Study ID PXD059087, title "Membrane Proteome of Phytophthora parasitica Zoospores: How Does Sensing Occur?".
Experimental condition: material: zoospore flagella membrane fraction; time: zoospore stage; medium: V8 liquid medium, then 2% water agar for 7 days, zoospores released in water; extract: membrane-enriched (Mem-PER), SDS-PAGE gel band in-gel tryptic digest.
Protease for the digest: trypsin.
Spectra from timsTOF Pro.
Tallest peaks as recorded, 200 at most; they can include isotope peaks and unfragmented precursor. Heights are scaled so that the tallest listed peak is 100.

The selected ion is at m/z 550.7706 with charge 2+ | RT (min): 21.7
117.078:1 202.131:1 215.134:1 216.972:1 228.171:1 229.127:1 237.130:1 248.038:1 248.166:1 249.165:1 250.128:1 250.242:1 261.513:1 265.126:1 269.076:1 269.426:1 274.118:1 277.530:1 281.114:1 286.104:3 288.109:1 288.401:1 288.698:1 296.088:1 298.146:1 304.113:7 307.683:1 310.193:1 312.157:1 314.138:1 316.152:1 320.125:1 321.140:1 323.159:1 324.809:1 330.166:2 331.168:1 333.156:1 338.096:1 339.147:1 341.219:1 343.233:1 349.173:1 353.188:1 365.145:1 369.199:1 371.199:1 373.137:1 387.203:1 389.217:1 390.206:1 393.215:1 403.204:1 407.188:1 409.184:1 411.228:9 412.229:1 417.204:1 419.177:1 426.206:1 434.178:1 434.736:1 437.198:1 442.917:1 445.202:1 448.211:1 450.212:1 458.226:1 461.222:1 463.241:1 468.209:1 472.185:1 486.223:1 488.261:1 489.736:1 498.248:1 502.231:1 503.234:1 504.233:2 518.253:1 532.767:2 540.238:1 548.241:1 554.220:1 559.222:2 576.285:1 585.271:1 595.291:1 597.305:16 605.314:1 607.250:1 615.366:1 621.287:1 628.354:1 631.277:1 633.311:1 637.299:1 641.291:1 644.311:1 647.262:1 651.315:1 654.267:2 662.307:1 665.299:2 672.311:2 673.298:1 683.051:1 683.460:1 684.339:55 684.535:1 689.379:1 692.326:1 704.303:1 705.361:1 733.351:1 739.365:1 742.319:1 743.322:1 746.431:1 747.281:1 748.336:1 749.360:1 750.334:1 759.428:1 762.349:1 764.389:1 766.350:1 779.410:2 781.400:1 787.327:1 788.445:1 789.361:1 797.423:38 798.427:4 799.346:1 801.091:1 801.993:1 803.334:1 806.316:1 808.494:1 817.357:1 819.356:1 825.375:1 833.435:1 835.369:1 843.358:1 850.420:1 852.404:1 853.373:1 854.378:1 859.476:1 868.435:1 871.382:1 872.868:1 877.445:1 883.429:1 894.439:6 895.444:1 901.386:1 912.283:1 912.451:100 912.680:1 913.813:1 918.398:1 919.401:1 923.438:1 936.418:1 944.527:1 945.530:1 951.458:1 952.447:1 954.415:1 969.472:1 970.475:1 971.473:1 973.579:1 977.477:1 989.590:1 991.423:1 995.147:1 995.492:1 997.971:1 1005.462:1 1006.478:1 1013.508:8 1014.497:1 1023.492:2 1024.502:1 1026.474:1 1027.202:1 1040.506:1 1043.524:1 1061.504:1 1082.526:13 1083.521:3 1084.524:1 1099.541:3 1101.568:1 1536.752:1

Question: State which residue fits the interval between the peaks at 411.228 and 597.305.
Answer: The gap is 186.077, which matches tryptophan (W), residue mass 186.079.

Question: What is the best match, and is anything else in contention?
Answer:
- STDLSWYTK (prob. 99%)

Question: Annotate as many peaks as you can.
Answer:
y2	248.166
y3	411.228
y4	597.305
y5	684.339
y6	797.423
y7	912.451
y8	1013.508
b3	304.113
b4	417.204
b5	504.233
b7	853.373
b8	954.415
y3-H2O	393.215
y6-H2O	779.410
y6-H2O^2+	390.206
y7-H2O	894.439
y7-NH3^2+	448.211
y8-H2O	995.492
y8-H2O^2+	498.248
b3-H2O	286.104
b5-H2O	486.223
b6-H2O	672.311
b7-H2O	835.369
b8-H2O	936.418
int. SW	274.118
int. TDL-H2O	312.157
int. DLS	316.152
int. TDL	330.166
int. LSW	387.203
int. DLSW	502.231
int. TDL 13C	331.168
y3 13C	412.229
int. DLSW 13C	503.234
y6 13C	798.427
b7 13C	854.378
y7-H2O 13C	895.444

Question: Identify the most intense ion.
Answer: mz=912.451; ion=y7; description=the last 7 residues (DLSWYTK), charge 1+

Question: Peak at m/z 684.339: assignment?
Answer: The annotation at m/z 684.339 is y5, which stands for the last 5 residues (SWYTK), charge 1+.